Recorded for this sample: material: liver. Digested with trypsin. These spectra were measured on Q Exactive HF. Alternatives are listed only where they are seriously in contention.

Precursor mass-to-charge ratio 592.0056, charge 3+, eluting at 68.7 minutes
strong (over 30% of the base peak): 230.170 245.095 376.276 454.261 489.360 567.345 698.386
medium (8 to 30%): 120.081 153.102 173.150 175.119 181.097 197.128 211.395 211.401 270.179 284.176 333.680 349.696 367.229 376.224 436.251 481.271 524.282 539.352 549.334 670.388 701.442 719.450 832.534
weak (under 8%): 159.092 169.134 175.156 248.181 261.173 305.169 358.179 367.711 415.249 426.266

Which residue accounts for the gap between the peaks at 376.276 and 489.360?
Between the peaks lies a gap of 113.084, matching leucine or isoleucine (L/I), for which the residue mass is 113.084.

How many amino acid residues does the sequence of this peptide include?
It has 11 residues.

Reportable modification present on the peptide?
Yes. To be listed: a TMT 6/10/11-plex tag on the N-terminus, oxidation on M6 and a TMT 6/10/11-plex tag on K11.

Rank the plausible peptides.
#1 (tmt)-HSLMPM(ox)LETLK(tmt) (99%)

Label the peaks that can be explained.
intact tag 230.170
int(PM(ox)) 245.095
b(3)++ 284.176
b(4)++ 349.696
int(PM(ox)L) 358.179
b(1)+ 367.229
y(1)+ 376.276
a(2)+ 426.266
b(2)-H2O+ 436.251
b(2)+ 454.261
y(2)+ 489.360
a(3)+ 539.352
b(3)-H2O+ 549.334
b(3)+ 567.345
a(4)+ 670.388
b(4)+ 698.386
y(4)-H2O+ 701.442
y(4)+ 719.450
y(5)+ 832.534

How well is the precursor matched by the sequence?
The theoretical m/z is 592.0051, which gives an error of +0.9 ppm.

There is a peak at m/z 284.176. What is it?
The peak at m/z 284.176 is b(3)++: the first 3 residues (HSL), charge 2+.